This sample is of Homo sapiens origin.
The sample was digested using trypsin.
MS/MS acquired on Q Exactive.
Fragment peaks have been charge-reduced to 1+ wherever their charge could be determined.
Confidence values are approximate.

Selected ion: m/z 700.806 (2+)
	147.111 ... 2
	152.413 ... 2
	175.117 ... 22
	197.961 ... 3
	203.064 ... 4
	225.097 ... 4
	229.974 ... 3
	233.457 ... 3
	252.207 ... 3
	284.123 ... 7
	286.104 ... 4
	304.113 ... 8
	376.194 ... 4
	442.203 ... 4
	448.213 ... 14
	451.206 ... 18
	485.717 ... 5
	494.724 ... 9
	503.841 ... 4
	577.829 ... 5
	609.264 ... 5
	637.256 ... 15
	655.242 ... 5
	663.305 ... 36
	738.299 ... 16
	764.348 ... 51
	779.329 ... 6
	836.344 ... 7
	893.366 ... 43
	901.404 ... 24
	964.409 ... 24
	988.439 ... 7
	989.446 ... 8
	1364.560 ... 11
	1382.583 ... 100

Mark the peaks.
175.117,y1
448.213,y4
663.305,y6
764.348,y7
901.404,y8
451.206,y8++
988.439,y9
494.724,y9++
284.123,b3
637.256,b6
738.299,b7
442.203,y8-H2O++
485.717,y9-H2O++
609.264,a6
225.097,SH internal
989.446,y9 isotope

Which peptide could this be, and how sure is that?
[-17.0265]-QATESHTSQGTDR
Reliability: confident, 99%
Other possibilities: -

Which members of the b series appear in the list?
b3, b6 and b7.

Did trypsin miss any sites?
It has none.